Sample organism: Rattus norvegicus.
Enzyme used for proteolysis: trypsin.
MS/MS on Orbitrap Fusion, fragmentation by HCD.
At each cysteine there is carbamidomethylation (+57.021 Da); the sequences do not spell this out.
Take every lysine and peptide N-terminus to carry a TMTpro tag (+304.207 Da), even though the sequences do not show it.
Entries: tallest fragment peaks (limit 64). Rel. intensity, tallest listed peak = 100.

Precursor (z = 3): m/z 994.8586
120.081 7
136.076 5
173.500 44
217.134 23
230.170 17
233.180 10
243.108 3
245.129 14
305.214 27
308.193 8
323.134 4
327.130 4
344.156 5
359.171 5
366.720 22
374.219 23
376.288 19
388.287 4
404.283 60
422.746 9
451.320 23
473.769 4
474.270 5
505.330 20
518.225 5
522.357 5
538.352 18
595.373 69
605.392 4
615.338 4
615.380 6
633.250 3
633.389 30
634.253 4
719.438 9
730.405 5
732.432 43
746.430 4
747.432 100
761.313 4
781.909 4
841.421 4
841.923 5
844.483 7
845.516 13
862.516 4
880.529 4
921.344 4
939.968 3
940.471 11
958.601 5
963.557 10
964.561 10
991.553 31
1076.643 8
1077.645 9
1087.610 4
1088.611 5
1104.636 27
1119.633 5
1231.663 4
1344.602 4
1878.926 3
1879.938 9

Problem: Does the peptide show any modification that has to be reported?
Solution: Nope.

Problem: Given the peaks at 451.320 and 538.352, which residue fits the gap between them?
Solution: The two peaks differ by 87.032; this matches serine (S), residue mass 87.032.

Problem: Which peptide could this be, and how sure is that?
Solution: VTQNPFIPTFGDDQCLLHGSK
Match confidence: 99%

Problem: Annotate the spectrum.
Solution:
- 747.432: b4
- 595.373: y3
- 404.283: b1
- 732.432: y4
- 991.553: b6
- 633.389: b3
- 1104.636: b7
- 305.214: intact tag
- 451.320: y1
- 217.134: int(PF-CO)
- 366.720: y4^2
- 505.330: b2
- 376.288: a1
- 538.352: y2
- 245.129: int(PF)
- 845.516: y5
- 964.561: a6 M+1
- 963.557: a6
- 1077.645: a7 M+1
- 719.438: a4
- 1076.643: a7
- 844.483: b5
- 120.081: F immonium
- 615.380: b3-H2O
- 359.171: int(NPF)
- 730.405: b4-NH3
- 518.225: int(PTFGD)
- 958.601: y6
- 344.156: int(TQN)
- 1088.611: b7-NH3 M+1
- 605.392: a3
- 615.338: y8-NH3^2
- 1087.610: b7-NH3
- 1878.926: y14
- 243.108: int(QN)
- 633.250: int(PTFGDD)
- 939.968: y14^2

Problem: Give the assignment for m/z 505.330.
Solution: The m/z 505.330 peak is b2, meaning the first 2 residues (VT), charge 1+.

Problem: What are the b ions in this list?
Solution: b1, b2, b3, b4, b5, b6 and b7.

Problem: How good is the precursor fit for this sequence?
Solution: Theory gives m/z 994.8595; the error is then -0.9 ppm.

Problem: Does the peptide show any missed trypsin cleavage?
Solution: None.